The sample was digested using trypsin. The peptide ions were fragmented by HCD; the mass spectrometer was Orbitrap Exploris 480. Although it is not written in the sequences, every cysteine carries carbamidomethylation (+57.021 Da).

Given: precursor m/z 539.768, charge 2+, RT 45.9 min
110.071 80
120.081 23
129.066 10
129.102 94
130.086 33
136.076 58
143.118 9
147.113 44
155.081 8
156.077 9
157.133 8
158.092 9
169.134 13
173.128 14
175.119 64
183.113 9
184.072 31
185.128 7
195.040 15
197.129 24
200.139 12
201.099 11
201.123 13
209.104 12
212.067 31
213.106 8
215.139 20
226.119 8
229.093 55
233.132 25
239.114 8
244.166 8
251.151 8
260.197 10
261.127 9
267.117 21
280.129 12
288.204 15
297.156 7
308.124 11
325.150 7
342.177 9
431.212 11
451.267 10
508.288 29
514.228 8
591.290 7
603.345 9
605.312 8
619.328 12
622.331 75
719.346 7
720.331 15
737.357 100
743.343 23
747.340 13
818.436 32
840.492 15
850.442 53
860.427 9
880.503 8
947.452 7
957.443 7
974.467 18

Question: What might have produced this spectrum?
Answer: NNLDNGYIR
Certainty: almost certain, 99%
Alternatives: -

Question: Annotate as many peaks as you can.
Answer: imm. Y 136.076 | y1-NH3+ 158.092 | y1+ 175.119 | a2+ 201.099 | b2-NH3+ 212.067 | b2+ 229.093 | y2+ 288.204 | b3-NH3+ 325.150 | b3+ 342.177 | y3+ 451.267 | y4+ 508.288 | y5+ 622.331 | y6-H2O+ 719.346 | y6-NH3+ 720.331 | y6+ 737.357 | y7+ 850.442 | y8-NH3+ 947.452

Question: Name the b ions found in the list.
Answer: b2 and b3.